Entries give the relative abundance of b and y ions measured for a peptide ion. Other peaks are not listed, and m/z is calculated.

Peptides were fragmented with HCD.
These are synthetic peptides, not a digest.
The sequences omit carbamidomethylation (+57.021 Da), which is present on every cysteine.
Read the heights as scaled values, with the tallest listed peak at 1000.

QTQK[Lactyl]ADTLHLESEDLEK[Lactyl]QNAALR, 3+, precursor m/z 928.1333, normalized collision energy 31
Ion at 175.119, int. 490 <y1>
Ion at 230.114, int. 226 <b2>
Ion at 288.203, int. 277 <y2>
Ion at 315.166, int. 80 <b5++>
Ion at 358.172, int. 506 <b3>
Ion at 359.240, int. 44 <y3>
Ion at 430.277, int. 112 <y4>
Ion at 501.272, int. 177 <y8++>
Ion at 544.320, int. 164 <y5>
Ion at 548.275, int. 26 <b9++>
Ion at 558.288, int. 76 <b4>
Ion at 615.328, int. 1000 <y10++>
Ion at 669.338, int. 49 <b11++>
Ion at 672.379, int. 258 <y6>
Ion at 744.352, int. 14 <b6>
Ion at 834.889, int. 48 <b14++>
Ion at 844.429, int. 59 <y14++>
Ion at 872.495, int. 441 <y7>
Ion at 1001.537, int. 108 <y8>
Ion at 1077.537, int. 121 <y18++>
Ion at 1095.543, int. 112 <b9>
Ion at 1113.056, int. 31 <y19++>
Ion at 1114.621, int. 27 <y9>
Ion at 1212.580, int. 51 <b20++>
Ion at 1277.143, int. 80 <y21++>
Ion at 1358.691, int. 76 <y11>
Ion at 1445.723, int. 80 <y12>
Ion at 1937.993, int. 9 <y16>

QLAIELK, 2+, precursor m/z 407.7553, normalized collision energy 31
Ion at 147.113, int. 909 <y1>
Ion at 242.150, int. 406 <b2>
Ion at 251.665, int. 5 <y4++>
Ion at 260.197, int. 79 <y2>
Ion at 313.187, int. 197 <b3>
Ion at 389.239, int. 439 <y3>
Ion at 426.271, int. 50 <b4>
Ion at 502.324, int. 128 <y4>
Ion at 555.314, int. 23 <b5>
Ion at 573.361, int. 1000 <y5>

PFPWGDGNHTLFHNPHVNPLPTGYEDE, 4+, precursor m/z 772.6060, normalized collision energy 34
Ion at 148.060, int. 716 <y1>
Ion at 245.128, int. 824 <b2>
Ion at 263.087, int. 1000 <y2>
Ion at 392.130, int. 134 <y3>
Ion at 585.282, int. 57 <b5>
Ion at 651.976, int. 50 <b17+++>
Ion at 689.991, int. 216 <b18+++>
Ion at 722.342, int. 66 <b19+++>
Ion at 810.315, int. 214 <y7>
Ion at 927.927, int. 95 <b16++>
Ion at 977.461, int. 60 <b17++>
Ion at 1034.482, int. 196 <b18++>
Ion at 1083.009, int. 70 <b19++>
Ion at 1139.551, int. 228 <b20++>
Ion at 1369.632, int. 75 <b12>

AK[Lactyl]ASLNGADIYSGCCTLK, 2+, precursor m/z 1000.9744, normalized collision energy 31
Ion at 147.113, int. 67 <y1>
Ion at 260.197, int. 50 <y2>
Ion at 272.160, int. 1000 <b2>
Ion at 343.198, int. 719 <b3>
Ion at 361.245, int. 80 <y3>
Ion at 430.230, int. 203 <b4>
Ion at 521.275, int. 12 <y4>
Ion at 543.314, int. 83 <b5>
Ion at 632.314, int. 7 <b12++>
Ion at 714.378, int. 26 <b7>
Ion at 729.821, int. 5 <y13++>
Ion at 825.359, int. 35 <y7>
Ion at 1216.534, int. 56 <y10>
Ion at 1458.635, int. 162 <y13>

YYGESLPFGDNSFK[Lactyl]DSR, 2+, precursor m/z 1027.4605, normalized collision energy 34
Ion at 175.119, int. 58 <y1>
Ion at 262.151, int. 306 <y2>
Ion at 327.134, int. 96 <b2>
Ion at 377.178, int. 46 <y3>
Ion at 384.155, int. 76 <b3>
Ion at 513.198, int. 15 <b4>
Ion at 577.294, int. 33 <y4>
Ion at 600.230, int. 21 <b5>
Ion at 671.307, int. 61 <y11++>
Ion at 724.362, int. 18 <y5>
Ion at 811.394, int. 34 <y6>
Ion at 925.437, int. 171 <y7>
Ion at 1040.464, int. 32 <y8>
Ion at 1097.486, int. 144 <y9>
Ion at 1244.554, int. 85 <y10>
Ion at 1341.607, int. 1000 <y11>
Ion at 1454.691, int. 46 <y12>
Ion at 1541.723, int. 87 <y13>
Ion at 1727.787, int. 27 <y15>

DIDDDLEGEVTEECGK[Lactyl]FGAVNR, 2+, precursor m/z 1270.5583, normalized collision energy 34
Ion at 175.119, int. 462 <y1>
Ion at 229.118, int. 534 <b2>
Ion at 289.162, int. 416 <y2>
Ion at 344.145, int. 415 <b3>
Ion at 388.230, int. 383 <y3>
Ion at 459.172, int. 580 <b4>
Ion at 459.267, int. 181 <y4>
Ion at 516.289, int. 805 <y5>
Ion at 574.199, int. 739 <b5>
Ion at 663.357, int. 1000 <y6>
Ion at 687.283, int. 233 <b6>
Ion at 816.326, int. 123 <b7>
Ion at 863.473, int. 147 <y7>
Ion at 873.347, int. 153 <b8>
Ion at 920.495, int. 446 <y8>
Ion at 1002.390, int. 132 <b9>
Ion at 1724.791, int. 207 <y15>

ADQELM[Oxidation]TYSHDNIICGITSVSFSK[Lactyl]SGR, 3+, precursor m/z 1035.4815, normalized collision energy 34
Ion at 175.119, int. 108 <y1>
Ion at 187.071, int. 53 <b2>
Ion at 232.140, int. 66 <y2>
Ion at 315.130, int. 102 <b3>
Ion at 319.172, int. 141 <y3>
Ion at 444.173, int. 126 <b4>
Ion at 519.289, int. 98 <y4>
Ion at 557.257, int. 72 <b5>
Ion at 606.321, int. 192 <y5>
Ion at 654.264, int. 11 <b11++>
Ion at 704.292, int. 31 <b6>
Ion at 711.286, int. 164 <b12++>
Ion at 753.389, int. 237 <y6>
Ion at 767.828, int. 92 <b13++>
Ion at 805.340, int. 17 <b7>
Ion at 840.421, int. 867 <y7>
Ion at 939.489, int. 293 <y8>
Ion at 968.403, int. 16 <b8>
Ion at 1026.521, int. 586 <y9>
Ion at 1127.569, int. 1000 <y10>
Ion at 1240.653, int. 96 <y11>
Ion at 1297.675, int. 363 <y12>
Ion at 1421.564, int. 161 <b12>
Ion at 1534.648, int. 164 <b13>
Ion at 1647.732, int. 123 <b14>

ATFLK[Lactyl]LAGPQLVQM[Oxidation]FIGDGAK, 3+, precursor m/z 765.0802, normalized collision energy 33
Ion at 147.113, int. 472 <y1>
Ion at 173.092, int. 118 <b2>
Ion at 218.150, int. 95 <y2>
Ion at 275.171, int. 509 <y3>
Ion at 320.160, int. 178 <b3>
Ion at 390.198, int. 108 <y4>
Ion at 433.245, int. 182 <b4>
Ion at 447.220, int. 1000 <y5>
Ion at 491.737, int. 84 <y9++>
Ion at 560.304, int. 395 <y6>
Ion at 633.361, int. 419 <b5>
Ion at 707.372, int. 640 <y7>
Ion at 710.369, int. 123 <y13++>
Ion at 746.445, int. 214 <b6>
Ion at 817.482, int. 290 <b7>
Ion at 854.408, int. 421 <y8>
Ion at 874.503, int. 201 <b8>
Ion at 982.466, int. 694 <y9>
Ion at 1081.535, int. 396 <y10>
Ion at 1099.615, int. 296 <b10>
Ion at 1194.619, int. 144 <y11>

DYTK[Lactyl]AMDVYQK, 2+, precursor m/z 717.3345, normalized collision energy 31
Ion at 147.113, int. 290 <y1>
Ion at 275.171, int. 325 <y2>
Ion at 279.098, int. 499 <b2>
Ion at 380.145, int. 156 <b3>
Ion at 438.235, int. 497 <y3>
Ion at 527.766, int. 55 <y8++>
Ion at 537.303, int. 299 <y4>
Ion at 578.289, int. 78 <y9++>
Ion at 580.252, int. 86 <b9++>
Ion at 644.282, int. 2 <b10++>
Ion at 651.298, int. 81 <b5>
Ion at 652.330, int. 283 <y5>
Ion at 782.339, int. 8 <b6>
Ion at 783.371, int. 463 <y6>
Ion at 854.408, int. 1000 <y7>
Ion at 897.366, int. 18 <b7>
Ion at 996.434, int. 1 <b8>
Ion at 1054.524, int. 282 <y8>
Ion at 1155.571, int. 183 <y9>

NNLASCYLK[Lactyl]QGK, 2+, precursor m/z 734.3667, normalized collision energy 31
Ion at 147.113, int. 67 <y1>
Ion at 204.134, int. 163 <y2>
Ion at 229.093, int. 1000 <b2>
Ion at 332.193, int. 164 <y3>
Ion at 342.177, int. 504 <b3>
Ion at 404.732, int. 4 <y6++>
Ion at 413.214, int. 62 <b4>
Ion at 500.246, int. 35 <b5>
Ion at 532.309, int. 272 <y4>
Ion at 563.782, int. 1 <y9++>
Ion at 620.324, int. 8 <y10++>
Ion at 632.803, int. 6 <b10++>
Ion at 645.393, int. 121 <y5>
Ion at 677.345, int. 1 <y11++>
Ion at 808.456, int. 101 <y6>
Ion at 823.340, int. 2 <b7>
Ion at 936.424, int. 1 <b8>

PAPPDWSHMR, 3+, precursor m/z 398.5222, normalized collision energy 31
Ion at 169.097, int. 230 <b2>
Ion at 175.119, int. 1000 <y1>
Ion at 265.629, int. 20 <y4++>
Ion at 306.159, int. 85 <y2>
Ion at 358.668, int. 42 <y5++>
Ion at 416.182, int. 33 <y6++>
Ion at 443.218, int. 59 <y3>
Ion at 464.708, int. 212 <y7++>
Ion at 513.235, int. 287 <y8++>
Ion at 530.250, int. 76 <y4>
Ion at 716.330, int. 100 <y5>
Ion at 751.341, int. 3 <b7>
Ion at 831.357, int. 49 <y6>
Ion at 928.409, int. 197 <y7>